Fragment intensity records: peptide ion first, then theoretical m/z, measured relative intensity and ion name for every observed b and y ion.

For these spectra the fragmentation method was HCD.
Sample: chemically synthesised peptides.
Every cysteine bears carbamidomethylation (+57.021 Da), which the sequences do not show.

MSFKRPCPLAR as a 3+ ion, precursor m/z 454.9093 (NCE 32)
    (713.376 13) (y6+)
    (616.340 100) (y10++)
    (572.824 39) (y9++)
    (499.290 24) (y8++)
    (456.293 6) (y4+)
    (435.242 7) (y7++)
    (357.192 1) (y6++)
    (246.156 2) (y2+)
    (219.080 3) (b2+)
    (175.119 9) (y1+)

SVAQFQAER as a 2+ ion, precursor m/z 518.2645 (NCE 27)
    (849.421 100) (y7+)
    (778.384 30) (y6+)
    (650.326 68) (y5+)
    (533.272 2) (b5+)
    (503.257 21) (y4+)
    (474.749 1) (y8++)
    (425.214 16) (y7++)
    (389.696 5) (y6++)
    (386.203 5) (b4+)
    (375.199 13) (y3+)
    (325.666 2) (y5++)
    (304.162 4) (y2+)
    (258.145 12) (b3+)
    (187.108 51) (b2+)
    (175.119 5) (y1+)

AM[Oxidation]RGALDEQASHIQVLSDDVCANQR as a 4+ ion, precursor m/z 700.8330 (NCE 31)
    (1396.664 3) (b13+)
    (1283.580 2) (b12+)
    (1177.527 2) (y10+)
    (1146.521 3) (b11+)
    (1077.018 4) (b20++)
    (1064.443 17) (y9+)
    (1027.484 38) (b19++)
    (977.411 8) (y8+)
    (970.966 3) (y17++)
    (969.971 3) (b18++)
    (912.457 3) (b17++)
    (868.941 18) (b16++)
    (862.384 10) (y7+)
    (861.417 2) (y23+++)
    (860.393 4) (b8+)
    (812.399 70) (b15++)
    (762.865 62) (b14++)
    (747.357 14) (y6+)
    (731.350 15) (b7+)
    (698.836 17) (b13++)
    (648.288 100) (y5+)
    (642.294 12) (b12++)
    (616.324 3) (b6+)
    (608.640 2) (b17+++)
    (530.248 3) (b10++)
    (508.912 3) (b14+++)
    (503.239 1) (b5+)
    (494.729 2) (b9++)
    (488.258 41) (y4+)
    (417.220 20) (y3+)
    (374.182 4) (y6++)
    (366.179 2) (b7++)
    (324.648 17) (y5++)
    (303.178 4) (y2+)
    (175.119 7) (y1+)

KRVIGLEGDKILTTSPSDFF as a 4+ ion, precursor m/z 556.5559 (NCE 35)
    (968.552 4) (b9+)
    (956.031 12) (b18++)
    (806.475 20) (b15++)
    (796.504 3) (b7+)
    (762.959 6) (b14++)
    (712.435 6) (b13++)
    (667.461 3) (b6+)
    (661.911 8) (b12++)
    (605.369 7) (b11++)
    (599.347 1) (b17+++)
    (554.377 1) (b5+)
    (548.827 5) (b10++)
    (537.986 2) (b15+++)
    (484.780 2) (b9++)
    (398.756 3) (b7++)
    (334.234 2) (b6++)
    (313.155 11) (y2+)
    (285.203 1) (b2+)
    (166.086 100) (y1+)